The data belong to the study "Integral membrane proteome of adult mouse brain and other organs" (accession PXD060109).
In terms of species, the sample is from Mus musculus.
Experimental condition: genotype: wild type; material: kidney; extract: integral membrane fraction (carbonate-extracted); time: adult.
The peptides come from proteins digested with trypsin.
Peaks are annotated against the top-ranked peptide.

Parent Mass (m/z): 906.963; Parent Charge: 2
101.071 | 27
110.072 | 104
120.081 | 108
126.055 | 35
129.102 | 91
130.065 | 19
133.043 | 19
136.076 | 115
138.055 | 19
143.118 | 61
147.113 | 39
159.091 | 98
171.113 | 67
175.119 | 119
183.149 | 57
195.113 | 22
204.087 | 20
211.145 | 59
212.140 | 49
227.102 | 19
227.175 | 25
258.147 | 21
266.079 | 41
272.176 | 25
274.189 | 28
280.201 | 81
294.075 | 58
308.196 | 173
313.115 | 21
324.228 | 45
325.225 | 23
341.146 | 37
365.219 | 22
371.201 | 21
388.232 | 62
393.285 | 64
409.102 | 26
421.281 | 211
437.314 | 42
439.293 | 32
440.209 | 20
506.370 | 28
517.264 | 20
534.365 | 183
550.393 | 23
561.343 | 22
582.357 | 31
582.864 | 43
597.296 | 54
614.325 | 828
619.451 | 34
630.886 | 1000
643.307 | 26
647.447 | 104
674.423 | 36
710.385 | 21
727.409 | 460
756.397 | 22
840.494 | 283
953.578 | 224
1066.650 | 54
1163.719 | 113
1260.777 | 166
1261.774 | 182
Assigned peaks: y1 175.119, int(PL-CO) 183.149, int(PP) 195.113, int(PL) 211.145, int(PE) 227.102, int(LL) 227.175, a3 266.079, y2 274.189, b3 294.075, int(PPL) 308.196, int(PLL) 324.228, int(PEN) 341.146, y3-NH3 371.201, y3 388.232, b4 409.102, int(PPLL) 421.281, int(PLLL) 437.314, int(PPLLL) 534.365, int(PLLLL) 550.393, y10(2+) 582.357, y10(2+) 13C 582.864, y5-NH3 597.296, y5 614.325, y11(2+) 630.886, int(PPLLLL) 647.447, y6-NH3 710.385, y6 727.409, y7 840.494, y8 953.578, y9 1066.650, y10 1163.719, y11 1260.777, y11 13C 1261.774
Candidates, best first:
- C[Trioxidation]AADGSPPLLLLPENVR	fairly high, 85%
Chemical formula: C77H129N21O27S; Calculated mass: 1811.9087 Da; Explained intensity: 78%; Bonds covered: 12 of 16; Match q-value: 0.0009; From protein: Low-density lipoprotein receptor-related protein 2 (Lrp2, A2ARV4); Protein positions: 4049-4065; Protein's organism: Mus musculus; Observed mass: 1811.911 Da